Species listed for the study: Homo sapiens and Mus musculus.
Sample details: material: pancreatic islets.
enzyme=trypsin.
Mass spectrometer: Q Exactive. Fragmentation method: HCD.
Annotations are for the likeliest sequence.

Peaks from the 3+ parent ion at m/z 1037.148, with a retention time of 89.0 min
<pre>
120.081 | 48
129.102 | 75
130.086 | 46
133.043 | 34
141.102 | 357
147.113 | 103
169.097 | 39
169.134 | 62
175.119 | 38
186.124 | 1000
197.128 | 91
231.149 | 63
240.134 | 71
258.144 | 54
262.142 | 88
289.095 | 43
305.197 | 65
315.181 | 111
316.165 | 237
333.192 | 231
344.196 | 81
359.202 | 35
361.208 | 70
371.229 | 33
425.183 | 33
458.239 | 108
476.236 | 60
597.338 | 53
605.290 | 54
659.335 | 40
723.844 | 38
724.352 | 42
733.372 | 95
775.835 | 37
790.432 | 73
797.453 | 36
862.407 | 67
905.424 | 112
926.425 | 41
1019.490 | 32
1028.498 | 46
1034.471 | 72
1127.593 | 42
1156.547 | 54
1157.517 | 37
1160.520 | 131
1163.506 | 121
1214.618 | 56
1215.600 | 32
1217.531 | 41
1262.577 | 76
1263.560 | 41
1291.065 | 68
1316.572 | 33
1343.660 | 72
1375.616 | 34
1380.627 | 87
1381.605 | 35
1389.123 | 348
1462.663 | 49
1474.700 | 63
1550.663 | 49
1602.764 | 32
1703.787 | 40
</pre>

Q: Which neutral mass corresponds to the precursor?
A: Evaluating 3 × (m/z − 1.00728) gives 3108.422 Da.

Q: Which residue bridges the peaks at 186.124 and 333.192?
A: The peaks are 147.068 apart, matching phenylalanine (F) with residue mass 147.068.

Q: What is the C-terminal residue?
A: The residue is lysine (K).

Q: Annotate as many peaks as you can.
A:
y1 147.113
y2 262.142
y3 361.208
y4 476.236
y6 733.372
y8 905.424
y9 1034.471
y10 1163.506
y11 1262.577
y13 1550.663
y13 2+ 775.835
y20 2+ 1160.520
y21 2+ 1217.531
y22 2+ 1291.065
y24 2+ 1389.123
y24 3+ 926.425
y25 2+ 1462.663
b1 186.124
b2 333.192
b6 790.432
b11 2+ 659.335
b12 2+ 723.844
y1-H2O 129.102
y1-NH3 130.086
y24-NH3 2+ 1380.627
b2-H2O 315.181
b2-NH3 316.165
a2 305.197
internal PA-CO 141.102
internal PA 169.097
internal PV-CO 169.134
internal PV 197.128
internal KE-H2O 240.134
internal KE 258.144
internal C(cam)Q 289.095
internal FPV 344.196
internal PVFN 458.239
immonium F 120.081
immonium C(cam) 133.043
b12 2+ isotope 724.352

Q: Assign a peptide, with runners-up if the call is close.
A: (cam)-KFPVFNPATEEELC(cam)QVEEGDKEDVDK
Confidence in the match: 90%